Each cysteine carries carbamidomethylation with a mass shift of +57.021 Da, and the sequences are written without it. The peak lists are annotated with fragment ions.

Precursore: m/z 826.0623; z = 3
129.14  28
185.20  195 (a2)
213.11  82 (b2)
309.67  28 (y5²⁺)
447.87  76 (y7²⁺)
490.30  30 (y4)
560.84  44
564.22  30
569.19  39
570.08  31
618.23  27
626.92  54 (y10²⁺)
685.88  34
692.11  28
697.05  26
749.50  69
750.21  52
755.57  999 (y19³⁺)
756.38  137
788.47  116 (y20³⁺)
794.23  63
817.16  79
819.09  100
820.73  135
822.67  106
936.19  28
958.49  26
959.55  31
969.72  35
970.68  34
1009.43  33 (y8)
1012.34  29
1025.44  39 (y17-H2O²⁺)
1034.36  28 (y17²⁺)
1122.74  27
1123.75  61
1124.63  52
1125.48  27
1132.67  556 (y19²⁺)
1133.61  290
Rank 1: LVPVERNSEAEDQDFEKNNSR (good)
Mods: none
Molecular formula: C102H162N32O40
Error: +1.0 ppm
Matched intensity: 57%
Cleavages seen: 8 of 20
From protein: Elongin-A (Eloa, Q8CB77)
Observed mass: 2475.165 Da
Order taken from the database: P3-V4, E5-E11, D12-Q13, F15-E16, N18-R21

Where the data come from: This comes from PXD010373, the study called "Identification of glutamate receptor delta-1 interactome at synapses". The origin of the sample is Mus musculus. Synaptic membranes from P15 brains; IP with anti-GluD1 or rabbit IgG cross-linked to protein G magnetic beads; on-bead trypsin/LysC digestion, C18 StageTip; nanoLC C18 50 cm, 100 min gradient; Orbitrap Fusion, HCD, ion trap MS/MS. Sample conditions: strain: Swiss; material: brain synaptic membrane fraction; time: postnatal day 15; extract: immunoprecipitation, on-bead tryptic digest. Proteins were digested with trypsin. Mass spectrometer Orbitrap Fusion Lumos, fragmentation HCD. Low-resolution MS/MS; allow 0.5 m/z on fragment masses.